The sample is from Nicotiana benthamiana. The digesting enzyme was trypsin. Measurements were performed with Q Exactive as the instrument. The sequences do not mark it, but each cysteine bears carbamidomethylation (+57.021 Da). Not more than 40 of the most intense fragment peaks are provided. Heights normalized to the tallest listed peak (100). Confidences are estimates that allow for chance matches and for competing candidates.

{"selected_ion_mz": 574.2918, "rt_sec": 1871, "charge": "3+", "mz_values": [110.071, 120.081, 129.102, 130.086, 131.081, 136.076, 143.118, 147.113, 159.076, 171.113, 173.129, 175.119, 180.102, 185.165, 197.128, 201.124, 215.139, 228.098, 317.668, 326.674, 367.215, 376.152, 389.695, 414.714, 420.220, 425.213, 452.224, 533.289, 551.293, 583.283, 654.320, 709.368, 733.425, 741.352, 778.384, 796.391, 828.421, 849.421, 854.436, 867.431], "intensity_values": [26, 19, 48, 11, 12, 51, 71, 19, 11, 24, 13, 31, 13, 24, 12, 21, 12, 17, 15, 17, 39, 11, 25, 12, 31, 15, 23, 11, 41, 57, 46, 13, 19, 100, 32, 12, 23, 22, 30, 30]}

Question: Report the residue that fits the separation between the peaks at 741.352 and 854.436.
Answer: Spacing 113.084 -> leucine or isoleucine (L/I), residue mass 113.084.

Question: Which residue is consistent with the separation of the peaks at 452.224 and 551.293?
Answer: With a residue mass of 99.068, valine (V) matches the gap of 99.069.

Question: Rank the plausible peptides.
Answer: HSLNVTGSALSAYSSAR
Match confidence: confident, 99%

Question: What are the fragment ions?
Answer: 110.071 -> Imm-H, 131.081 -> int(TG-CO), 136.076 -> Imm-Y, 159.076 -> int(TG), 173.129 -> int(SL-CO), 175.119 -> y1, 201.124 -> int(SL), 317.668 -> b6-H2O^2, 326.674 -> b6^2, 389.695 -> b8-H2O^2, 420.220 -> y4, 425.213 -> b9-H2O^2, 452.224 -> b4, 551.293 -> b5, 583.283 -> y5, 654.320 -> y6, 709.368 -> b7, 741.352 -> y7, 778.384 -> b8-H2O, 796.391 -> b8, 849.421 -> b9-H2O, 854.436 -> y8, 867.431 -> b9

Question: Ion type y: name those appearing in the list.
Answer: y1, y4, y5, y6, y7 and y8.

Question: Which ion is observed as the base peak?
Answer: That peak, m/z 741.352, is y7: the last 7 residues (SAYSSAR), charge 1+.

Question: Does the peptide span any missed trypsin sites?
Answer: The peptide contains none.

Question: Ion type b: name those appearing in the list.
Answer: b4, b5, b6, b7, b8 and b9.